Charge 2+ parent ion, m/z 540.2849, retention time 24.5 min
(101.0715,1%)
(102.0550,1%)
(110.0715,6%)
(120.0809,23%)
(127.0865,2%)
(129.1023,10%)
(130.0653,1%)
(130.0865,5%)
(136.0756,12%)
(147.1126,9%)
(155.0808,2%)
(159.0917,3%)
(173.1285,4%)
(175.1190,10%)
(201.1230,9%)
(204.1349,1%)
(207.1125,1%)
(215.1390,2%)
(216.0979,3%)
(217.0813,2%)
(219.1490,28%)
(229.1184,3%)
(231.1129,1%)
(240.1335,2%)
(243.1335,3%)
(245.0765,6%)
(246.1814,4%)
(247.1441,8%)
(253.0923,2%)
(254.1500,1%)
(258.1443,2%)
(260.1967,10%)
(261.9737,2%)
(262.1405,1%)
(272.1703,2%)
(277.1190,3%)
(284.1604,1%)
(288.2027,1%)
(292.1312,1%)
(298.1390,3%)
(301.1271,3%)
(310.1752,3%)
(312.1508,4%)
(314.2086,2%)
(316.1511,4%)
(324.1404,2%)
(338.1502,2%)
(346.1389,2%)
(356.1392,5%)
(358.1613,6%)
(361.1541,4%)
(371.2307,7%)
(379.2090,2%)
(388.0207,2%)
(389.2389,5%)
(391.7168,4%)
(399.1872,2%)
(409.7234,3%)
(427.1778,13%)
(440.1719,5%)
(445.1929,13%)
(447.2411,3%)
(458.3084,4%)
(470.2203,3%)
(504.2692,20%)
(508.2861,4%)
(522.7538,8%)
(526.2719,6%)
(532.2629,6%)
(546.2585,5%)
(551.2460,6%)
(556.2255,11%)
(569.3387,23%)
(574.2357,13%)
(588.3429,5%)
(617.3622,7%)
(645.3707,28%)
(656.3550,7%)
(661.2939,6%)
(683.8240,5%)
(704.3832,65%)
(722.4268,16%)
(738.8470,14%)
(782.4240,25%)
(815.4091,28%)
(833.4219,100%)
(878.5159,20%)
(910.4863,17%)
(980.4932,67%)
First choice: VFESIDEIK
Assignment confidence: 0.99
Modifications: none | Formula: C49H78N10O17 | Cleavages seen: 7 of 8 | Precursor neutral mass: 1078.555 Da | Residues whose order the peaks leave open: S4-I5
Peak labels:
  102.0550 immonium E
  120.0809 immonium F
  129.1023 y1-H2O
  130.0865 y1-NH3
  147.1126 y1
  173.1285 internal SI-CO
  201.1230 internal SI
  215.1390 internal EI-CO
  217.0813 internal ES
  219.1490 a2
  229.1184 internal ID
  243.1335 internal EI
  245.0765 internal DE
  247.1441 b2
  260.1967 y2
  277.1190 internal FE
  298.1390 internal SID-H2O
  316.1511 internal SID
  358.1613 internal IDE
  371.2307 y3-H2O
  389.2389 y3
  445.1929 internal ESID
  504.2692 y4
  704.3832 y6
  815.4091 y7-H2O
  833.4219 y7
  980.4932 y8

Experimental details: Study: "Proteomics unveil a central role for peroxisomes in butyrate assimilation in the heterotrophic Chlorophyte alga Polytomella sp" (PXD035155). Species sampled: Polytomella sp. SAG 198.80. Total cell proteins stacked in 12% SDS-PAGE, in-gel trypsin digestion; nanoLC-MS/MS on Ultimate 3000 RSLCnano with C18 column (80 min gradient) and Q Exactive HF; label-free MS1 quantification. The sample: strain: SAG 198.80; material: cells; medium: HBP medium with butyrate (1 gC/L); time: exponential growth phase. Digested with trypsin. Instrument | Q Exactive HF.